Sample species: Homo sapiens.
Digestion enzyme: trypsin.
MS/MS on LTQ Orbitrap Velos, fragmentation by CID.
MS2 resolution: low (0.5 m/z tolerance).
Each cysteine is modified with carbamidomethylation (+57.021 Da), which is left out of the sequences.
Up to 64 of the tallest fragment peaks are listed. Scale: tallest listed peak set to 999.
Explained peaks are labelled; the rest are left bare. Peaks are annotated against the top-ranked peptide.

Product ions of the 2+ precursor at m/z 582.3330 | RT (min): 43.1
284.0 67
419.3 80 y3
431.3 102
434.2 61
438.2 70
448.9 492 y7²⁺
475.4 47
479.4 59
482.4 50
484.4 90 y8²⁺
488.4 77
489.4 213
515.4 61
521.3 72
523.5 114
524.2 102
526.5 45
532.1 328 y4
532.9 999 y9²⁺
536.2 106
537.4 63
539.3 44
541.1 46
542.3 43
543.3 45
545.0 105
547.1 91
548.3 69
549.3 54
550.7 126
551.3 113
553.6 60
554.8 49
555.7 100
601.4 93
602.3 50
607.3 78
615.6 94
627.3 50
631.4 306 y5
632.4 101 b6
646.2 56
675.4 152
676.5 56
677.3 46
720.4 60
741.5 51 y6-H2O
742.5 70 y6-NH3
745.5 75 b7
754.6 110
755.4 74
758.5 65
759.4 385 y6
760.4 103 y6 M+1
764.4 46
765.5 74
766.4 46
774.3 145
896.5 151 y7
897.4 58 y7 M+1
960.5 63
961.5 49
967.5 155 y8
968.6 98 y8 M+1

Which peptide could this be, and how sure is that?
VPAHQVLFSR[+10.0083] 0.99